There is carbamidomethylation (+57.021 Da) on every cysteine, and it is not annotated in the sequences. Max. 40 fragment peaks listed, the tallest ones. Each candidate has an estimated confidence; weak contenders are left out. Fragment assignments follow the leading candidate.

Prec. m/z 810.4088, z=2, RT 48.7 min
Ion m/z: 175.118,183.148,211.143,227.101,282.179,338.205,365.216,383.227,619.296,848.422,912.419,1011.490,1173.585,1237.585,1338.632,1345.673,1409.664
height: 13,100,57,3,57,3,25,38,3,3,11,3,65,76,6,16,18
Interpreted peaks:
m/z 175.118: y1
m/z 912.419: y7
m/z 1011.490: y8
m/z 1237.585: y10
m/z 619.296: y10++
m/z 1338.632: y11
m/z 1409.664: y12
m/z 211.143: b2
m/z 282.179: b3
m/z 383.227: b4
m/z 848.422: y7-CH4SO
m/z 1173.585: y10-CH4SO
m/z 1345.673: y12-CH4SO
m/z 365.216: b4-H2O
m/z 183.148: a2
m/z 227.101: PE internal
Possible sequences:
  PIATPEVYAEM[Oxidation]LNR, 90%
Modifications: oxidation on M11 | Molecular formula: C71H114N18O23S | Explained intensity: 99% | Backbone bonds with an ion: 6 of 13 | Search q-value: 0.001 | Measured neutral mass: 1618.803 Da | Order not fixed by the main ion series: P1-I2, P5-E6, Y8-N13

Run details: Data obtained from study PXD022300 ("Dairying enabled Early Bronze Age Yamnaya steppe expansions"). The protease used was trypsin. For these measurements the instrument was Q Exactive HF.